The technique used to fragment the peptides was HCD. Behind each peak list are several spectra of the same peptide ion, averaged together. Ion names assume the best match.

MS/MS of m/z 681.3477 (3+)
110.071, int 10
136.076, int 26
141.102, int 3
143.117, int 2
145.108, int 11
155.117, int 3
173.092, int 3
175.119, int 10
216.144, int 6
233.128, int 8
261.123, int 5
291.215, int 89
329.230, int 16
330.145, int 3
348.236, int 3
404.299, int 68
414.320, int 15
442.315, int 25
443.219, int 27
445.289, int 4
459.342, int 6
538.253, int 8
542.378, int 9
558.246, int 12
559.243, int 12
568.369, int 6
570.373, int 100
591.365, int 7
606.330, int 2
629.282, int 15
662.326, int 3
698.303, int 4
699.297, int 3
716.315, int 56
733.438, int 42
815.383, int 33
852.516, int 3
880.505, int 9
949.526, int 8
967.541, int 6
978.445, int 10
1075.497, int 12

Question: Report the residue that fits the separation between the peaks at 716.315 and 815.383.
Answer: A gap of 99.068 fits valine (V), residue mass 99.068.

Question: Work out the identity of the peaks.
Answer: 175.119 -> y1, 443.219 -> y3, 558.246 -> y4, 629.282 -> y5, 716.315 -> y6, 815.383 -> y7, 978.445 -> y8, 1075.497 -> y9, 538.253 -> y9++, 216.144 -> b1, 329.230 -> b2, 442.315 -> b3, 570.373 -> b4, 733.438 -> b5, 880.505 -> b6, 967.541 -> b7, 698.303 -> y6-H2O, 949.526 -> b7-H2O, 414.320 -> a3, 542.378 -> a4, 852.516 -> a6, 233.128 -> int PY-CO, 261.123 -> int PY, 110.071 -> imm H, 136.076 -> imm Y, 145.108 -> tag ion, 699.297 -> y6-H2O isotope

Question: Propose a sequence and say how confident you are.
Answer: (itraq4)-ALIQYFSPYVSADMHR
Assignment confidence: 0.99

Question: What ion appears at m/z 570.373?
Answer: Identity of m/z 570.373: b4 - the first 4 residues (ALIQ), charge 1+.

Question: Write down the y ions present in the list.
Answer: y1, y3, y4, y5, y6, y7, y8 and y9.